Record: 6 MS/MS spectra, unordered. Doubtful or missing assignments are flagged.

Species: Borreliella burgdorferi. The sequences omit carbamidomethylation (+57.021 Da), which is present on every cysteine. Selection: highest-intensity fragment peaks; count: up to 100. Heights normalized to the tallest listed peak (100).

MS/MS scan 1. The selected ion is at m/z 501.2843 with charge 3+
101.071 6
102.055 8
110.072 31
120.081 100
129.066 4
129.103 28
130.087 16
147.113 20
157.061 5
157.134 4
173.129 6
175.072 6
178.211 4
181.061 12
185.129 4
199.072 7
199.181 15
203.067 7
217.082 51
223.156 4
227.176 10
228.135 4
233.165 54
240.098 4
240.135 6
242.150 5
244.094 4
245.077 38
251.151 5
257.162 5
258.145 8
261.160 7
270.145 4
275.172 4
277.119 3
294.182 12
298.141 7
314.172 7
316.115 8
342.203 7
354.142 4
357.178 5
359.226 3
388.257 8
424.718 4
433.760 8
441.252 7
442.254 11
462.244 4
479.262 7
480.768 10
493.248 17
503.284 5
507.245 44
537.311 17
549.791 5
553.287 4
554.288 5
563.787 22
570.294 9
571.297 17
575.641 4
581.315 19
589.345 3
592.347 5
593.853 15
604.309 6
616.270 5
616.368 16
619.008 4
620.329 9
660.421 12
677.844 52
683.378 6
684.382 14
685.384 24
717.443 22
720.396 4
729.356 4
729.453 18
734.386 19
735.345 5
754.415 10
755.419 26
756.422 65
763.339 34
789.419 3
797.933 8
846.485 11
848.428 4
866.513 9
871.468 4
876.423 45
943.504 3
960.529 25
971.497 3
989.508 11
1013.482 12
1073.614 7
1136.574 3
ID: N[+0.9840]SILLNEGPFIRK - 0.99
Elemental formula: C68H112N18O20; Bond coverage: 8 of 12; Precursor neutral mass: 1500.831 Da
Labelled peaks: immonium E at 102.055 | immonium F at 120.081 | y1-H2O at 129.103 | y1-NH3 at 130.087 | y1 at 147.113 | a2 at 175.072 | b2 at 203.067 | b3-H2O at 298.141 | internal LNE at 357.178 | y6^2 at 359.226 | y8^2 at 480.768 | y9^2 at 537.311 | y10^2 at 593.853 | y5 at 660.421 | y6 at 717.443 | y7 at 846.485 | y8-NH3 at 943.504 | y8 at 960.529 | y9 at 1073.614

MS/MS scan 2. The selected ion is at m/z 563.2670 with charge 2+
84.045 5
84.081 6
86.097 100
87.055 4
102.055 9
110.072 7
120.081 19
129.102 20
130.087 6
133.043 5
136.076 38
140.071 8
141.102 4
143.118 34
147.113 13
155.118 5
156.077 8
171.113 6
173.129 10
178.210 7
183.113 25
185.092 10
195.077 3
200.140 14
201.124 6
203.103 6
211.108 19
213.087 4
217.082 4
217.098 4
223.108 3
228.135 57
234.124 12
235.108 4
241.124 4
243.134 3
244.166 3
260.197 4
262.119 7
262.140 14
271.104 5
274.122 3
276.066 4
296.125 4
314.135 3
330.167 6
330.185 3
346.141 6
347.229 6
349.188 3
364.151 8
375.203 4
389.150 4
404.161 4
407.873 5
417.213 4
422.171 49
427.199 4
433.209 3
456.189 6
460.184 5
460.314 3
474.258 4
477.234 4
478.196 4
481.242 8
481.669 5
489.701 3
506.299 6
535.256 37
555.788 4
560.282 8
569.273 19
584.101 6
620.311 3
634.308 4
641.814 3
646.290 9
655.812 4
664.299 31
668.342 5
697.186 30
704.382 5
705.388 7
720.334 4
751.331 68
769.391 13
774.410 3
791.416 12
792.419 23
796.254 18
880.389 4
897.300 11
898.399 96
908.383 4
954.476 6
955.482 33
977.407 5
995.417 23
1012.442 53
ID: INFSELCDK - 0.99
Elemental formula: C48H76N12O17S; Bond coverage: 8 of 8; Precursor neutral mass: 1124.519 Da
Labelled peaks: immonium E-H2O at 84.045 | immonium K-NH3 at 84.081 | immonium L/I at 86.097 | immonium N at 87.055 | immonium E at 102.055 | immonium F at 120.081 | y1-H2O at 129.102 | y1-NH3 at 130.087 | immonium C(cam) at 133.043 | y1 at 147.113 | a2 at 200.140 | b2-NH3 at 211.108 | internal SE at 217.082 | internal FS-H2O at 217.098 | b2 at 228.135 | internal NF-CO at 234.124 | internal FS at 235.108 | internal EL at 243.134 | internal NF at 262.119 | y2 at 262.140 | internal LC at 274.122 | internal CD at 276.066 | internal SEL at 330.167 | internal FSE-H2O at 346.141 | internal FSE at 364.151 | b3 at 375.203 | internal LCD at 389.150 | y3-H2O at 404.161 | y3 at 422.171 | internal FSEL at 477.234 | internal NFSE at 478.196 | y4 at 535.256 | y5-H2O at 646.290 | y5 at 664.299 | y6 at 751.331 | y7-H2O at 880.389 | y7 at 898.399 | y8-NH3 at 995.417 | y8 at 1012.442

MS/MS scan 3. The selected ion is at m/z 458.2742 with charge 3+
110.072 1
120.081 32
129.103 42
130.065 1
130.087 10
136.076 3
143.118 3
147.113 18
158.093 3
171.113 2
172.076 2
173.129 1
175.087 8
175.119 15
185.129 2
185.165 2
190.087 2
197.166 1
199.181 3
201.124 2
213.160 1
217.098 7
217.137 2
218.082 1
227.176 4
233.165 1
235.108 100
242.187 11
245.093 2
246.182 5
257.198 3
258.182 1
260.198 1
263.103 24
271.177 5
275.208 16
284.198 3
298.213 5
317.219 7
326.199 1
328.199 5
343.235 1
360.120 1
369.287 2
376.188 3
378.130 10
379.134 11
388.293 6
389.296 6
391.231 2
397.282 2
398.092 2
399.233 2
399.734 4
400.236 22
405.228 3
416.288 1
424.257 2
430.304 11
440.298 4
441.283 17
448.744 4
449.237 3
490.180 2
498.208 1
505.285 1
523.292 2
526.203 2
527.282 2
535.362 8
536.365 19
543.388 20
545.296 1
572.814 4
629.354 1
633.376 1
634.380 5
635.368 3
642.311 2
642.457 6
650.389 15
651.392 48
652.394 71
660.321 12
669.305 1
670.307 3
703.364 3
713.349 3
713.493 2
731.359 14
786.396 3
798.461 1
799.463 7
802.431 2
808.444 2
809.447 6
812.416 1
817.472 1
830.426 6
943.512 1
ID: KITDSN[+0.9840]AVLLAVK - 0.99
Elemental formula: C61H109N15O20; Bond coverage: 10 of 12; Source protein: Outer surface protein C (ospC, Q44977); Precursor neutral mass: 1371.801 Da
Labelled peaks: y1-H2O at 129.103 | y1-NH3 at 130.087 | y1 at 147.113 | b2 at 242.187 | y2 at 246.182 | y3 at 317.219 | b3 at 343.235 | y4 at 430.304 | b5-H2O at 527.282 | y5 at 543.388 | b5 at 545.296 | b6-H2O at 642.311 | y6 at 642.457 | b6 at 660.321 | a7 at 703.364 | b7-H2O at 713.349 | y7 at 713.493 | b7 at 731.359 | a8 at 802.431 | b8-H2O at 812.416 | b8 at 830.426 | b9 at 943.512

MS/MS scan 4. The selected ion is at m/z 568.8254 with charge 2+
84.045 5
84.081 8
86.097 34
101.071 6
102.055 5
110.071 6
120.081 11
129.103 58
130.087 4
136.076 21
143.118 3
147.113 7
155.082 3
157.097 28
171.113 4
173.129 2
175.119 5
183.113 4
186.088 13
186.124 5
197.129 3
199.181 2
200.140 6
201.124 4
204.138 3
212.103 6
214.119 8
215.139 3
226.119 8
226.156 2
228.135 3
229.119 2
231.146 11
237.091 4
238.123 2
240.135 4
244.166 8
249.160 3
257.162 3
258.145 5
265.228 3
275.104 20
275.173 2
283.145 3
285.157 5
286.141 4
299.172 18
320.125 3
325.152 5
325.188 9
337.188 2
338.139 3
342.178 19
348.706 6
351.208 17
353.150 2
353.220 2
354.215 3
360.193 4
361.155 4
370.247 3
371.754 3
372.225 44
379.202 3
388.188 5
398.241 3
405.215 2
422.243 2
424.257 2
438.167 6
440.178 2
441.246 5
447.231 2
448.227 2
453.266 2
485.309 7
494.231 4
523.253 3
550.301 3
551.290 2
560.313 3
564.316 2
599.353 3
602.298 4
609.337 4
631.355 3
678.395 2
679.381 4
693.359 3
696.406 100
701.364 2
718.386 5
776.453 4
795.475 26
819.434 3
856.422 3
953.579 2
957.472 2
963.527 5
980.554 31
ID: [+42.0106]-IGQVPNLPQK at M+1 - 0.85
Elemental formula: C51H86N14O15; Bond coverage: 8 of 9; Precursor neutral mass: 1135.636 Da (M+1 peak)
Labelled peaks: immonium Q-NH3 at 84.045 | immonium K-NH3 at 84.081 | immonium L/I at 86.097 | immonium Q at 101.071 | y1-H2O at 129.103 | y1-NH3 at 130.087 | y1 at 147.113 | y2-H2O at 257.162 | y2-NH3 at 258.145 | y2 at 275.173 | internal GQV at 285.157 | internal QVP at 325.188 | y6^2 at 348.706 | y3-H2O at 354.215 | y3 at 372.225 | y7^2 at 398.241 | b4-H2O at 422.243 | internal VPNL at 424.257 | y4 at 485.309 | internal PNLPQ at 550.301 | y5 at 599.353 | y6-NH3 at 679.381 | y6 at 696.406 | y7 at 795.475 | y9-NH3 at 963.527 | y9 at 980.554

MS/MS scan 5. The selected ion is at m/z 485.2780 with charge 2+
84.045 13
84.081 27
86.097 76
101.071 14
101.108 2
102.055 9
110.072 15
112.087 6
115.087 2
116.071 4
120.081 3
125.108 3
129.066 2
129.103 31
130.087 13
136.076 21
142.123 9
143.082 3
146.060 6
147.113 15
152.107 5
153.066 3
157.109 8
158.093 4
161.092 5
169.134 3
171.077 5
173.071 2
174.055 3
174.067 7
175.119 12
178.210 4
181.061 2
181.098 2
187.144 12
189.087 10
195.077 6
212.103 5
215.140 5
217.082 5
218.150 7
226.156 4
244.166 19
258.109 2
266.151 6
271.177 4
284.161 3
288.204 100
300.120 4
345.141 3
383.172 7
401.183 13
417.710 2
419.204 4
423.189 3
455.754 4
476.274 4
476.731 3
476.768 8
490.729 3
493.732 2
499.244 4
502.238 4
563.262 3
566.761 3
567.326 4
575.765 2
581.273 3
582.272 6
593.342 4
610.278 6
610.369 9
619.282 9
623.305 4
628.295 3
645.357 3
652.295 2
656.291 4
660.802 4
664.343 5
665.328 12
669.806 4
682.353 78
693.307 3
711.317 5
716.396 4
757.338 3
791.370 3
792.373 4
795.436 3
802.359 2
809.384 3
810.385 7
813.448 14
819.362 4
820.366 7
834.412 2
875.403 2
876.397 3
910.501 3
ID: none found
Precursor neutral mass: 968.541 Da

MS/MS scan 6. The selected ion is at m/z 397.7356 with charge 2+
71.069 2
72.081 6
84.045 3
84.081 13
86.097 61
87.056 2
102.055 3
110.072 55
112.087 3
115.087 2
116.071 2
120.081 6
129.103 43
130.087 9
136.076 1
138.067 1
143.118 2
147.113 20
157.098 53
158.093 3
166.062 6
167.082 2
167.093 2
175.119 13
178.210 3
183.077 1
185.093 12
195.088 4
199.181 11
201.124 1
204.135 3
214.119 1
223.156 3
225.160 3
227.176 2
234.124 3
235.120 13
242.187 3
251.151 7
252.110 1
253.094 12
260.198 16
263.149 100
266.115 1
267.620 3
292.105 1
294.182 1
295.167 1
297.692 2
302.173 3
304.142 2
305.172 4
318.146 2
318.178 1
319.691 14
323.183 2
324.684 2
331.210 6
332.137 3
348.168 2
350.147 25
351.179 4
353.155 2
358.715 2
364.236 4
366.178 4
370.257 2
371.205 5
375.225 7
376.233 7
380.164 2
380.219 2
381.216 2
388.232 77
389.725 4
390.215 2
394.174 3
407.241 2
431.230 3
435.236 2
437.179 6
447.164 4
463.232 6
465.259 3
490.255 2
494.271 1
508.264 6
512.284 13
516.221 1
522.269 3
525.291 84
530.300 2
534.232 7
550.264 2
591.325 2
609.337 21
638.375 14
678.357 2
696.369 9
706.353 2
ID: [+42.0106]-LIHGGVR at M+1 - 0.90
Elemental formula: C35H60N12O9; Bond coverage: 5 of 6; Precursor neutral mass: 793.457 Da (M+1 peak)
Labelled peaks: immonium V at 72.081 | immonium L/I at 86.097 | immonium H at 110.072 | immonium R-NH3 at 112.087 | internal GV-CO at 129.103 | internal GV at 157.098 | y1-NH3 at 158.093 | internal HG-CO at 167.093 | y1 at 175.119 | internal HG at 195.088 | internal GGV at 214.119 | internal IH-CO at 223.156 | internal IH at 251.151 | internal HGG at 252.110 | y5^2 at 263.149 | y6^2 at 319.691 | y3 at 331.210 | internal HGGV at 351.179 | y4-NH3 at 371.205 | y4 at 388.232 | y5-NH3 at 508.264 | y5 at 525.291 | y6 at 638.375